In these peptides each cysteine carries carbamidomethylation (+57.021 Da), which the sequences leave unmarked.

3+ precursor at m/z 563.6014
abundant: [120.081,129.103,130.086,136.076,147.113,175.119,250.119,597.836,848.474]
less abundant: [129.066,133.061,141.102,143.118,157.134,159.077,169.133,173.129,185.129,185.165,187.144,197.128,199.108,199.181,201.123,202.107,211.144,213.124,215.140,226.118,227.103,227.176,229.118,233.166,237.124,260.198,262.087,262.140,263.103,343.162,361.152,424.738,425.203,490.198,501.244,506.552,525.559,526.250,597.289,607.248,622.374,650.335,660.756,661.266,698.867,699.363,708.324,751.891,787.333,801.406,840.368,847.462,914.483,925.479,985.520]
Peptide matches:
* LN(deam)NM(ox)VLFDQATYDK | fairly high, 95%
Calculated mass: 1687.7763 Da
Explained intensity: 43%
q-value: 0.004
Protein: Small ribosomal subunit protein eS25 (rps-25, P52821)
Location: 40-53
Measured neutral mass: 1687.782 Da
Fragment assignments: 120.081 is F immonium; 129.103 is y1-H2O; 130.086 is y1-NH3; 136.076 is Y immonium; 147.113 is y1; 201.123 is a2; 229.118 is b2; 262.140 is y2; 343.162 is b3; 361.152 is int(NM(ox)V); 425.203 is y3; 490.198 is b4; 526.250 is y4; 597.289 is y5; 708.324 is y6-NH3; 840.368 is y7

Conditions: The study covers Caenorhabditis elegans and Homo sapiens. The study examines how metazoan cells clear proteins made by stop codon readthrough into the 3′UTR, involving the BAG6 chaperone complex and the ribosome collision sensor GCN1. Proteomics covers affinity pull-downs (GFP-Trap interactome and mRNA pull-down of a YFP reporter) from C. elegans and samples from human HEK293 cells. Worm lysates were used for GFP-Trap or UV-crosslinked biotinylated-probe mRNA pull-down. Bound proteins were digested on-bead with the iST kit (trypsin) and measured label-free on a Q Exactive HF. The enzyme used for digestion was trypsin. MS instrument: Q Exactive HF | fragmentation: HCD.